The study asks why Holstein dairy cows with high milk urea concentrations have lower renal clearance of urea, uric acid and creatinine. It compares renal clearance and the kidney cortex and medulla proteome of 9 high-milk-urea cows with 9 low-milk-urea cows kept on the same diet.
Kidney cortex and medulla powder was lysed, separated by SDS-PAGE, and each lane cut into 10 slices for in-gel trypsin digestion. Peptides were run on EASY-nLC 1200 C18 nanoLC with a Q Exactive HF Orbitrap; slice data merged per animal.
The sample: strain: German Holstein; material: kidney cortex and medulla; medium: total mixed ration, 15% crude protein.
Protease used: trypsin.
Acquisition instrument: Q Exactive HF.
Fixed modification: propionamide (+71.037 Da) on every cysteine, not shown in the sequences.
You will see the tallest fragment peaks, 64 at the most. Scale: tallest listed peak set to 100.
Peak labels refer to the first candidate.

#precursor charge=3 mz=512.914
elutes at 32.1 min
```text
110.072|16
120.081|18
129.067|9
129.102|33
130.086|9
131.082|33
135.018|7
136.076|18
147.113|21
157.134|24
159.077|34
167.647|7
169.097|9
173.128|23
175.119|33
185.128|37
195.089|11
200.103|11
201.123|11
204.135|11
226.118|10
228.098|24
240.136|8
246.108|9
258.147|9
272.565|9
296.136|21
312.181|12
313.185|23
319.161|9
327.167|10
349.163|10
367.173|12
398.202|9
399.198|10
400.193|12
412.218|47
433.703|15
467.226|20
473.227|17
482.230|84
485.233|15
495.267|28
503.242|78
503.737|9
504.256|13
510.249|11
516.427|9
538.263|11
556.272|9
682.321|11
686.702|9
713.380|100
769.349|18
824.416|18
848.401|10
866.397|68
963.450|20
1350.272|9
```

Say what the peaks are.
131.082 a2
136.076 Imm-Y
159.077 b2
169.097 internal AP
175.119 y1
228.098 b3-H2O
240.136 internal ASV-H2O
246.108 b3
258.147 internal ASV
433.703 y7(2+)
473.227 y8-H2O(2+)
482.230 y8(2+)
485.233 b6-H2O
503.242 b6
556.272 b7-H2O
682.321 y5
769.349 y6
848.401 y7-H2O
866.397 y7
963.450 y8

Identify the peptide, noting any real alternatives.
SASASVAPPSSYQER
Assignment confidence: near certain
Close rivals: none found